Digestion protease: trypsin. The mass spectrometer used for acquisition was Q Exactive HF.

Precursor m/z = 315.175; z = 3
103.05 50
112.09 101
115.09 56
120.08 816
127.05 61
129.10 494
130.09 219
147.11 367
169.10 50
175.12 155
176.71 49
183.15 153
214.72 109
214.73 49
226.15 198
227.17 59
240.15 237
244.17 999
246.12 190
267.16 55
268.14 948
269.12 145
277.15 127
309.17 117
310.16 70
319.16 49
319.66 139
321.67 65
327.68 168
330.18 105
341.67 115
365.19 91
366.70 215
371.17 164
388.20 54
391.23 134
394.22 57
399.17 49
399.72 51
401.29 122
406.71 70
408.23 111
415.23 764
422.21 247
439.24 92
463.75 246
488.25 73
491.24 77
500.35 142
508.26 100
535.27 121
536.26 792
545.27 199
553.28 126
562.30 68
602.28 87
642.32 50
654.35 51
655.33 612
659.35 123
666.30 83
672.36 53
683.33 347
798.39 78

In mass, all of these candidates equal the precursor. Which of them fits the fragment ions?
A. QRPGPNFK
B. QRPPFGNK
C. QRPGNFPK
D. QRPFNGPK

C (QRPGNFPK). Matched b and y ions by option: 6 for A, 5 for B, 9 for C and 7 for D.

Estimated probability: 0.99
Ions assigned: 147.11 is y1, 244.17 is y2, 391.23 is y3, 562.30 is y5, 659.35 is y6, 330.18 is y6++, 408.23 is y7++, 439.24 is b4, 553.28 is b5, 129.10 is y1-H2O, 130.09 is y1-NH3, 226.15 is y2-H2O, 488.25 is y4-NH3, 545.27 is y5-NH3, 642.32 is y6-NH3, 321.67 is y6-NH3++, 399.72 is y7-NH3++, 267.16 is b2-H2O, 268.14 is b2-NH3, 365.19 is b3-NH3, 422.21 is b4-NH3, 535.27 is b5-H2O, 536.26 is b5-NH3, 683.33 is b6-NH3, 341.67 is b6-H2O++, 309.17 is prec-H2O+++, 269.12 is internal PGN, 112.09 is immonium R-NH3, 120.08 is immonium F